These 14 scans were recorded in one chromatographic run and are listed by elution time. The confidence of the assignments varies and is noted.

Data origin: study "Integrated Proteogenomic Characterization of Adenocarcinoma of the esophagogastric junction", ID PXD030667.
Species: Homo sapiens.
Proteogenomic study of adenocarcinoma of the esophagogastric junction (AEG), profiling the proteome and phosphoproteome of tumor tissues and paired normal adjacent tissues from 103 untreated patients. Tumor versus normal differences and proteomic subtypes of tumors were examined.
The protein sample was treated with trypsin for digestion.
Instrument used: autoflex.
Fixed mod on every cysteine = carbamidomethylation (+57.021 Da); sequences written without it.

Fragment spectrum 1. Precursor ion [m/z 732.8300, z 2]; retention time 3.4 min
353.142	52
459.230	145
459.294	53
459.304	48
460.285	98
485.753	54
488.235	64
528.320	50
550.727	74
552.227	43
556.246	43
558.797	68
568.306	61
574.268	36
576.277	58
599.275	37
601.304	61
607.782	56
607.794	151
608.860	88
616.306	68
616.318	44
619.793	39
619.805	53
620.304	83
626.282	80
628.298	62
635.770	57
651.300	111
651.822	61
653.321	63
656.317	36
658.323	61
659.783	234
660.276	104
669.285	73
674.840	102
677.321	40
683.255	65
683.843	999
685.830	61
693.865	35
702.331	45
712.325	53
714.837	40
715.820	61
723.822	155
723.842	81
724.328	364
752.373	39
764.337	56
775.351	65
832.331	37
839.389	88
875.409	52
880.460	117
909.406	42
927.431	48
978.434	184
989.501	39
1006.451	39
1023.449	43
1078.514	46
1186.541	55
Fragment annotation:
* 459.294 = y4
* 626.282 = y5 +S[Phospho]
* 978.434 = y8 +SQH
* 607.782 = y10²⁺ +HV
* 651.300 = y11²⁺ +S
* 574.268 = b5
* 702.331 = b6 +Q
* 839.389 = b7 +H
* 552.227 = b9²⁺ +S[Phospho]P
* 659.783 = b11²⁺ +SK
* 528.320 = y5-H3PO4
* 880.460 = y8-H3PO4
* 558.797 = y10-H3PO4²⁺
* 599.275 = y10-NH3²⁺
* 556.246 = b5-H2O
* 683.843 = prec-H3PO4²⁺
* 723.822 = prec-H2O²⁺
* 724.328 = prec-NH3²⁺
Ranking:
- YSHVSQHS[Phospho]PSKK - 95%
Explained intensity: 49%
Source protein: Protein RRP5 homolog (PDCD11, Q14690)

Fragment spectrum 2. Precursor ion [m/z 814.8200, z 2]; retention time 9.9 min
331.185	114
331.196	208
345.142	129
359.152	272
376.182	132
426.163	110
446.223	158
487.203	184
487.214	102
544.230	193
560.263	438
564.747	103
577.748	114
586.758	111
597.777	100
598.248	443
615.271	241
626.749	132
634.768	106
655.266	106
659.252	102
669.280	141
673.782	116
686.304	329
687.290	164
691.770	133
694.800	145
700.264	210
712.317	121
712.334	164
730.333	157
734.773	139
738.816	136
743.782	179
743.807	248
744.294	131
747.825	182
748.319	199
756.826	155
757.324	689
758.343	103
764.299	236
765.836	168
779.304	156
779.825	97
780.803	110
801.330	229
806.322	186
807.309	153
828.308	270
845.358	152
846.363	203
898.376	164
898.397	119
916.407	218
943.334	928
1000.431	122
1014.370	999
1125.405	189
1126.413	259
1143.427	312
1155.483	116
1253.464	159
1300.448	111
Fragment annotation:
* 331.196 = y3 +SPK
* 446.223 = y4 +D
* 560.263 = y6 +GG
* 828.308 = y8 +TS[Phospho]
* 943.334 = y9 +D
* 1014.370 = y10 +A
* 700.264 = y13²⁺ +EQQ
* 743.782 = y14²⁺ +S
* 779.304 = y15²⁺ +A
* 359.152 = b4
* 487.214 = b5 +Q
* 615.271 = b6 +Q
* 686.304 = b7 +A
* 801.330 = b8 +D
* 1126.413 = b11 +TS[Phospho]G
* 730.333 = y8-H3PO4
* 845.358 = y9-H3PO4
* 916.407 = y10-H3PO4
* 1125.405 = y11-NH3
* 1253.464 = y12-NH3
* 586.758 = y12-H3PO4²⁺
* 626.749 = y12-H2O²⁺
* 694.800 = y14-H3PO4²⁺
* 734.773 = y14-H2O²⁺
* 598.248 = b6-NH3
* 669.280 = b7-NH3
* 765.836 = prec-H3PO4²⁺
Ranking:
- AASEQQADTS[Phospho]GGDSPK - 90%
- AASEQQADT[Phospho]SGGDSPK - 10%
Explained intensity: 54%
Source protein: Forkhead box protein K1 (FOXK1, P85037)

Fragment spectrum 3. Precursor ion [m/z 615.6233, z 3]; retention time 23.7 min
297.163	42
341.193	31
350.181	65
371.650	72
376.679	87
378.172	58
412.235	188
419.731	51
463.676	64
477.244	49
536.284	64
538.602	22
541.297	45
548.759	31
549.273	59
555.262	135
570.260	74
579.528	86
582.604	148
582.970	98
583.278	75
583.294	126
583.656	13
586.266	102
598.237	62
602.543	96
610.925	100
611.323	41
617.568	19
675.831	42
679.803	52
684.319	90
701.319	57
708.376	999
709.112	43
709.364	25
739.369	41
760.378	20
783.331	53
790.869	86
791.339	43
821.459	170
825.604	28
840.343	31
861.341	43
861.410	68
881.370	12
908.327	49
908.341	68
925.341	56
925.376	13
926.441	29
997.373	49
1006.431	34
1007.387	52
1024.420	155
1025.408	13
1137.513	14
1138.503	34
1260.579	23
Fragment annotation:
* 341.193 = y3 +HGK
* 412.235 = y4 +A
* 611.323 = y6 +AQ
* 708.376 = y7 +P
* 821.459 = y8 +I
* 925.341 = b9
* 1024.420 = b10 +V
* 1137.513 = b11 +I
* 684.319 = y14-H2O²⁺
* 586.266 = b6-H3PO4
* 908.327 = b9-NH3
* 926.441 = b10-H3PO4
* 1007.387 = b10-NH3
* 582.970 = prec-H3PO4³⁺
Ranking:
- M[Oxidation]SKPGS[Phospho]PGSVIPAQAHGK - 70%
- M[Oxidation]S[Phospho]KPGSPGSVIPAQAHGK - 10%
- M[Oxidation]SKPGSPGS[Phospho]VIPAQAHGK - 10%
Source protein: Inactive histone-lysine N-methyltransferase 2E (KMT2E, Q8IZD2)

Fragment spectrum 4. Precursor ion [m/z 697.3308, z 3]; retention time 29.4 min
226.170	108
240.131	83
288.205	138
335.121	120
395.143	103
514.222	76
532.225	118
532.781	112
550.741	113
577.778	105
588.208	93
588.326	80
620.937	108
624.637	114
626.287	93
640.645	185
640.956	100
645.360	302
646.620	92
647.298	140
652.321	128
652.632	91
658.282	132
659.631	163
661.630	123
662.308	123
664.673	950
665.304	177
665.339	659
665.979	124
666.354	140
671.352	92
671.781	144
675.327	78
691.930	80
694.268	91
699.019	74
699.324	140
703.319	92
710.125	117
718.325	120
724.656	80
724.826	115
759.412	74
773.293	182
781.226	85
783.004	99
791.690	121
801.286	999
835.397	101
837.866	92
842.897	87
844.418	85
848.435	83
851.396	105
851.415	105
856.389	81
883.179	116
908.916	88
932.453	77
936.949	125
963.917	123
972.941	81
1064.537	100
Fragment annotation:
* 532.781 = y9²⁺
* 645.360 = y11²⁺ +PK
* 848.435 = y14²⁺ +YNE
* 395.143 = b3 +RAS[Phospho]
* 801.286 = b6 +YNE
* 588.326 = y10-NH3²⁺
* 703.319 = b6-H3PO4
* 577.778 = b10-H3PO4²⁺
* 718.325 = b12-NH3²⁺
* 856.389 = b14-NH3²⁺
* 963.917 = b16-NH3²⁺
* 773.293 = a6
* 664.673 = prec-H3PO4³⁺
Ranking:
- RAS[Phospho]YNEPKPEVTYISQK - 90%
Explained intensity: 35%
Source protein: Testis-expressed protein 2 (TEX2, Q8IWB9)

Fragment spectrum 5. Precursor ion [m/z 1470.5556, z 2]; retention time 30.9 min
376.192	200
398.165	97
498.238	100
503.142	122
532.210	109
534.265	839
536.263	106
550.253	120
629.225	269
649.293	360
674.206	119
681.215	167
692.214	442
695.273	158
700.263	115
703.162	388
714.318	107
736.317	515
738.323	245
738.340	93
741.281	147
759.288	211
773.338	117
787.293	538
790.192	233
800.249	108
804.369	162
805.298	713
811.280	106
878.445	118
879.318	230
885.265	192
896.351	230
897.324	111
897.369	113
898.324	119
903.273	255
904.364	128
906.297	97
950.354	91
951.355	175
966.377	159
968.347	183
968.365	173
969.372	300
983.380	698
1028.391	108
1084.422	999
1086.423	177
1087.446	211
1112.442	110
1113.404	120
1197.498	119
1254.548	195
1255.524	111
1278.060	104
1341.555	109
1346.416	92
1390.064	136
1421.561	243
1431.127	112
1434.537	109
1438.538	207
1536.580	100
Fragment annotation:
* 376.192 = y3 +SNR
* 534.265 = y5 +GT
* 649.293 = y6 +D
* 736.317 = y7 +S
* 896.351 = y8 +C
* 983.380 = y9 +S
* 1084.422 = y10 +T
* 1197.498 = y11 +I
* 1254.548 = y12 +G
* 1341.555 = y13 +S
* 703.162 = b6
* 790.192 = b7 +S
* 903.273 = b8 +L
* 879.318 = y8-NH3
* 692.214 = b7-H3PO4
* 805.298 = b8-H3PO4
* 885.265 = b8-H2O
* 968.365 = b9-H3PO4
* 1421.561 = prec-H3PO4²⁺
Ranking:
- ASDS[Phospho]M[Oxidation]DSLYSGQSSSSGITSCSDGTSNR - 50%
- AS[Phospho]DSM[Oxidation]DSLYSGQSSSSGITSCSDGTSNR - 35%
- ASDSM[Oxidation]DS[Phospho]LYSGQSSSSGITSCSDGTSNR - 10%
Source protein: SAM domain-containing protein SAMSN-1 (SAMSN1, Q9NSI8)

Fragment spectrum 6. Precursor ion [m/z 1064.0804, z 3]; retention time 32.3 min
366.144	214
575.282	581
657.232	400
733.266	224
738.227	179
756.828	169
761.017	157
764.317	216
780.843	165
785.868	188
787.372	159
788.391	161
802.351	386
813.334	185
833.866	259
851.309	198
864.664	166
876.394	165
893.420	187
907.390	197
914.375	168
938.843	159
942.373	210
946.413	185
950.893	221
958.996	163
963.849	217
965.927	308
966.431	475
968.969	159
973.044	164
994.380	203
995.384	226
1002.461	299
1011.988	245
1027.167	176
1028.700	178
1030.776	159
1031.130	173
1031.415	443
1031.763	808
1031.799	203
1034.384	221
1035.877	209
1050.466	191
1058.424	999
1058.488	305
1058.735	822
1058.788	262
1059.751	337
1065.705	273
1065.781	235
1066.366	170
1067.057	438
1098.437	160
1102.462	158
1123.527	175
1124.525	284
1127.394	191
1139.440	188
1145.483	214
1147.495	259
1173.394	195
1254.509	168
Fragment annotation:
* 575.282 = y5
* 1098.437 = y18²⁺
* 973.044 = y25³⁺
* 733.266 = b7
* 995.384 = b9 +FD
* 1034.384 = b10-H2O
* 1031.415 = prec-H3PO4³⁺
* 1058.424 = prec-NH3³⁺
Ranking:
- LCGACGNFDGDQTNDWHDS[Phospho]QEKPAMEK - 55%
- something else - 45%

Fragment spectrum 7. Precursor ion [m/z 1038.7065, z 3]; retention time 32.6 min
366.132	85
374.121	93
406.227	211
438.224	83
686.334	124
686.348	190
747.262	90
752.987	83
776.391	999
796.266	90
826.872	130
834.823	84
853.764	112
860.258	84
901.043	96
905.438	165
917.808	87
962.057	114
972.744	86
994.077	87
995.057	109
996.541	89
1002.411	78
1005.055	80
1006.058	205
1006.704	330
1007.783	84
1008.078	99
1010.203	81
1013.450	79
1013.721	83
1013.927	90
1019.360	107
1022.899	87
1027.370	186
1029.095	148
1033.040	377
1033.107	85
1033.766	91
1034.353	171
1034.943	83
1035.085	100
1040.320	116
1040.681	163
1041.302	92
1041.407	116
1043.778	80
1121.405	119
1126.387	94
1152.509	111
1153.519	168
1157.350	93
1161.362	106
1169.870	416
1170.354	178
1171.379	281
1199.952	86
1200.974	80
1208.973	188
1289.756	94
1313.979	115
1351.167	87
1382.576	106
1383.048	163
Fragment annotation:
* 406.227 = y4
* 776.391 = y7 +PCL
* 905.438 = y8 +E
* 917.808 = b15²⁺
* 1169.870 = b19²⁺
* 1161.362 = b19-NH3²⁺
* 1006.058 = prec-H3PO4³⁺
* 1033.040 = prec-NH3³⁺
* 374.121 = int. EED
Ranking:
- EETES[Phospho]KCDSEGEEDEEDMEPCLTGTK - 30%
- EET[Phospho]ESKCDSEGEEDEEDMEPCLTGTK - 15%
- EETESKCDS[Phospho]EGEEDEEDMEPCLTGTK - 10%
- something else - 45%

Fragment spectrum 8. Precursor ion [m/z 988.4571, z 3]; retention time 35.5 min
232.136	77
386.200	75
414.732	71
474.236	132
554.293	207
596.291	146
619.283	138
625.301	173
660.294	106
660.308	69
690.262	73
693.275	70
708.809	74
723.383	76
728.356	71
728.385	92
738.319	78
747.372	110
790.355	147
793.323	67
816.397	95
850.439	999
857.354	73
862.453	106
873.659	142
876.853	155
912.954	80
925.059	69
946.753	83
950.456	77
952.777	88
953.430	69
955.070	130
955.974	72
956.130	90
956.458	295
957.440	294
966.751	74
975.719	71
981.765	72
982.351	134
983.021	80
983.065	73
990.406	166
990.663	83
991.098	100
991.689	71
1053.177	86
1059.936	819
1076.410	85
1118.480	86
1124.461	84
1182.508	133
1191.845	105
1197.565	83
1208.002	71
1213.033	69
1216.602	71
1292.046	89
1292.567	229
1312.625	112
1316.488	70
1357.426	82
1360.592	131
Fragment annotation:
* 619.283 = y5
* 747.372 = y6 +K
* 596.291 = y10²⁺
* 1118.480 = y20²⁺
* 1182.508 = y21²⁺ +Q
* 386.200 = b3 +KEQ
* 728.385 = b6 +TLQ
* 1360.592 = b24²⁺
* 1213.033 = b22-NH3²⁺
Ranking:
- KEQTLQGAEEDEDLEGPPSYKPPT[Phospho]PK - 70%
- KEQTLQGAEEDEDLEGPPSY[Phospho]KPPTPK - 20%
Source protein: Nectin-2 (NECTIN2, Q92692)

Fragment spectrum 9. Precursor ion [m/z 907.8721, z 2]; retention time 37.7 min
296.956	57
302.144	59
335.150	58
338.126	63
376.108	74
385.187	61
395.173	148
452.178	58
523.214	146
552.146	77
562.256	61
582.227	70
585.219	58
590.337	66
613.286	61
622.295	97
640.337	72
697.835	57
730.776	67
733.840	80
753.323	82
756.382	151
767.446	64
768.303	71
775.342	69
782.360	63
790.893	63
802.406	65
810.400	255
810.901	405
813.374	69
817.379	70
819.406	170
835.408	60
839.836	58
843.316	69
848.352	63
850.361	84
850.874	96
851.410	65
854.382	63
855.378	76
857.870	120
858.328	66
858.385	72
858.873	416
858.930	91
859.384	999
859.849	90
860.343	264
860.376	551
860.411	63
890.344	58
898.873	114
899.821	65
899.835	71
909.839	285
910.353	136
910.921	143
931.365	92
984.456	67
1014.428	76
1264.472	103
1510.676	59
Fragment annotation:
* 523.214 = y4
* 622.295 = y5 +V
* 753.323 = y6 +M
* 1510.676 = y13
* 376.108 = b3 +HS[Phospho]A
* 931.365 = b8
* 335.150 = b4-H3PO4
* 858.873 = prec-H3PO4²⁺
* 898.873 = prec-H2O²⁺
Ranking:
- HS[Phospho]AGELQQMMVECSK - 90%
Explained intensity: 15%
Source protein: Carnitine O-palmitoyltransferase 2, mitochondrial (CPT2, P23786)

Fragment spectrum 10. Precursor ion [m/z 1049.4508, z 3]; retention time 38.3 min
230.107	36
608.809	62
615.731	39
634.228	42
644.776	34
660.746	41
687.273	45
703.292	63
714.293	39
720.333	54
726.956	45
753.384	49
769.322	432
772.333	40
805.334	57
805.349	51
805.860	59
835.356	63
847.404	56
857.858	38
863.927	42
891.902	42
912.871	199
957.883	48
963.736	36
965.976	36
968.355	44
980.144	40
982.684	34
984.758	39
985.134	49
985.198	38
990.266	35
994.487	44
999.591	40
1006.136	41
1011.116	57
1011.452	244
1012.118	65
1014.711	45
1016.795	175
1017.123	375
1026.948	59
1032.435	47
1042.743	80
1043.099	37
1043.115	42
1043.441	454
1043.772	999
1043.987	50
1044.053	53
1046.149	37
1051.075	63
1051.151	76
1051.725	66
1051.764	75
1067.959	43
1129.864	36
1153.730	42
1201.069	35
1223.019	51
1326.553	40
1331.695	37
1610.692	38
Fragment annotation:
* 714.293 = y6
* 615.731 = y10²⁺
* 769.322 = y13²⁺ +PPL
* 1223.019 = y22²⁺
* 805.349 = b16²⁺
* 753.384 = y7-H3PO4
* 720.333 = y13-H3PO4²⁺
* 1016.795 = prec-H3PO4³⁺
* 1043.441 = prec-H2O³⁺
* 1043.772 = prec-NH3³⁺
* 687.273 = int. PPLS[Phospho]PD
* 1017.123 = prec-H3PO4³⁺ isotope
Ranking:
- QEASTGQSPEDHASLAPPLS[Phospho]PDHS[Phospho]SLEAK - 30%
- QEASTGQSPEDHASLAPPLS[Phospho]PDHSS[Phospho]LEAK - 30%
- something else - 40%

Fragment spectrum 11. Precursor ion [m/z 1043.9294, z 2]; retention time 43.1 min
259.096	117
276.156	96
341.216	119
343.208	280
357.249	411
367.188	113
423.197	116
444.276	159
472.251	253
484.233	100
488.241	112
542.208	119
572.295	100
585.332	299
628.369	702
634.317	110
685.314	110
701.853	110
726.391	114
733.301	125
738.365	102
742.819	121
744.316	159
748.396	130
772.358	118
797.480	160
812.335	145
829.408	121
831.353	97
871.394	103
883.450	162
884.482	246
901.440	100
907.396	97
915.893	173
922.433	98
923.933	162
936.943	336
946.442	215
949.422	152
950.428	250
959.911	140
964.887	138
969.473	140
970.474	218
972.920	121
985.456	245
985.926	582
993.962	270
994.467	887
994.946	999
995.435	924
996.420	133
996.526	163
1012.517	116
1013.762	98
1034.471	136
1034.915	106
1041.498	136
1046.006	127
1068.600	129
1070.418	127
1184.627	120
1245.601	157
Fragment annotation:
* 357.249 = y3 +PLK
* 444.276 = y4 +S
* 628.369 = y6 +PS
* 1070.418 = y9 +DCS[Phospho]
* 964.887 = y16²⁺
* 915.893 = y16-H3PO4²⁺
* 488.241 = b5-H2O
* 1034.471 = b10-H3PO4
* 994.946 = prec-H3PO4²⁺
* 1034.915 = prec-H2O²⁺
Ranking:
- ASSFLDT[Phospho]SKDCS[Phospho]PSSPLK - 40%
- ASSFLDTS[Phospho]KDCS[Phospho]PSSPLK - 25%
- ASS[Phospho]FLDTSKDCS[Phospho]PSSPLK - 20%
- something else - 15%
Source protein: DmX-like protein 1 (DMXL1, Q9Y485)

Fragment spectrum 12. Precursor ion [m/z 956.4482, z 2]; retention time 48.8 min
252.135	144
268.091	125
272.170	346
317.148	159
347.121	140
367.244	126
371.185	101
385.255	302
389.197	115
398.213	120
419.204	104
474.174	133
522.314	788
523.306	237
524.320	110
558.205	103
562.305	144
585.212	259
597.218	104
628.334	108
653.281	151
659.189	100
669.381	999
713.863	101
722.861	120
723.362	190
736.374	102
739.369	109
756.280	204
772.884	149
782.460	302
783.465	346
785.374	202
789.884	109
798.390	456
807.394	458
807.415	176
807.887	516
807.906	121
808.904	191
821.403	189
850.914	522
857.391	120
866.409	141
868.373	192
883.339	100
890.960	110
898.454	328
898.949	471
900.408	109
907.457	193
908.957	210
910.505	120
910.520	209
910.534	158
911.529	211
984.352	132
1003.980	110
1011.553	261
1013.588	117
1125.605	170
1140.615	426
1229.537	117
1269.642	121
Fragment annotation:
* 272.170 = y2 +PR
* 385.255 = y3 +I
* 522.314 = y4 +H
* 669.381 = y5 +F
* 782.460 = y6 +L
* 910.520 = y7 +Q
* 1011.553 = y8 +T
* 1140.615 = y9 +E
* 1269.642 = y10 +E
* 772.884 = y13²⁺ +TSS
* 367.244 = y3-H2O
* 562.305 = y9-NH3²⁺
* 807.394 = y14-H3PO4²⁺
* 850.914 = y15-H3PO4²⁺
* 371.185 = b4-H3PO4
* 984.352 = b9-H2O
* 907.457 = prec-H3PO4²⁺
* 911.529 = y7 isotope
Ranking:
- LSS[Phospho]TSSEETQLFHIPR - 55%
- LSSTSS[Phospho]EETQLFHIPR - 20%
- LSSTS[Phospho]SEETQLFHIPR - 15%
- LSST[Phospho]SSEETQLFHIPR - 5%
Source protein: Prominin-2 (PROM2, Q8N271)

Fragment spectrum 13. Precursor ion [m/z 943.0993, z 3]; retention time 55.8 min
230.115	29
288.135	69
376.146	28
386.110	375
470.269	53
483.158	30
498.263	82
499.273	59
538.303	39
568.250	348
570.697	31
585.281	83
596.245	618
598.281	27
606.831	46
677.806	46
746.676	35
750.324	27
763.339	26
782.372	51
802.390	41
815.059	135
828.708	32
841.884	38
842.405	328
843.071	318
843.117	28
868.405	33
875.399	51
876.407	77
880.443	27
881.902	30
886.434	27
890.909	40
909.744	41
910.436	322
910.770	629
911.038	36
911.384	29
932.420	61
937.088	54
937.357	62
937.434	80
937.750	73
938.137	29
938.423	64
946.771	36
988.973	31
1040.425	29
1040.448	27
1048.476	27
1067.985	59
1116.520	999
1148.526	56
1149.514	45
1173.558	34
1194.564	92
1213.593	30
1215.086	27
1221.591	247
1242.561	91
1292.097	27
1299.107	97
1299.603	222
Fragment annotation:
* 585.281 = y5
* 842.405 = y8 +EGA
* 802.390 = y14²⁺
* 932.420 = y16²⁺ +EM
* 988.973 = y17²⁺ +I
* 1067.985 = y19²⁺ +GT
* 1116.520 = y20²⁺ +P
* 1221.591 = y22²⁺ +PI
* 386.110 = b3 +GFT[Phospho]
* 483.158 = b4 +P
* 596.245 = b5 +I
* 750.324 = b7 +PG
* 938.423 = y9-H2O
* 288.135 = b3-H3PO4
* 498.263 = b5-H3PO4
* 1292.097 = b24-H3PO4²⁺
* 568.250 = a5
* 910.436 = prec-H3PO4³⁺
* 937.088 = prec-H2O³⁺
* 937.434 = prec-NH3³⁺
* 910.770 = prec-H3PO4³⁺ isotope
Ranking:
- GFT[Phospho]PIPGTIEMLHPWNNEGAPPEDK - 90%
Explained intensity: 66%
Source protein: Desmoglein-2 (DSG2, Q14126)

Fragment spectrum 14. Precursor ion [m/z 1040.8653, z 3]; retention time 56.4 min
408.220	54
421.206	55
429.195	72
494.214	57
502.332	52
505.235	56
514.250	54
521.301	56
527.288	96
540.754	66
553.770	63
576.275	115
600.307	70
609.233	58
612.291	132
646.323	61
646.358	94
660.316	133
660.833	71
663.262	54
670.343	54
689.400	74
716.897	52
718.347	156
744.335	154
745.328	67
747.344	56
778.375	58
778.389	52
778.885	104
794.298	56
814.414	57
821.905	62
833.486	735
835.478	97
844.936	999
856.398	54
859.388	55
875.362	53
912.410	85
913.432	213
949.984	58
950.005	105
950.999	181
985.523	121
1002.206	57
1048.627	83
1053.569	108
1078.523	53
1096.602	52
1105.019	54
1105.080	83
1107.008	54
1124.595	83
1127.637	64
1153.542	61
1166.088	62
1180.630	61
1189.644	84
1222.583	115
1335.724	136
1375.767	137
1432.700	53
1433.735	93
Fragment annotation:
* 502.332 = y4
* 833.486 = y7 +PSF
* 844.936 = y15²⁺
* 950.005 = y17²⁺ +PL
* 985.523 = y18²⁺ +A
* 1105.080 = y21²⁺ +PAA
* 744.335 = b7
* 912.410 = b9 +PA
* 1222.583 = b13
* 1432.700 = b15 +PL
* 1180.630 = y23-NH3²⁺
* 646.358 = b7-H3PO4
* 1053.569 = b12-H3PO4
* 1124.595 = b13-H3PO4
* 408.220 = int. PAPAA
* 429.195 = int. PTET
Ranking:
- TIS[Phospho]PPPAPAPAAAPLPCGPTETIPSFLLTR - 50%
- T[Phospho]ISPPPAPAPAAAPLPCGPTETIPSFLLTR - 10%
- something else - 40%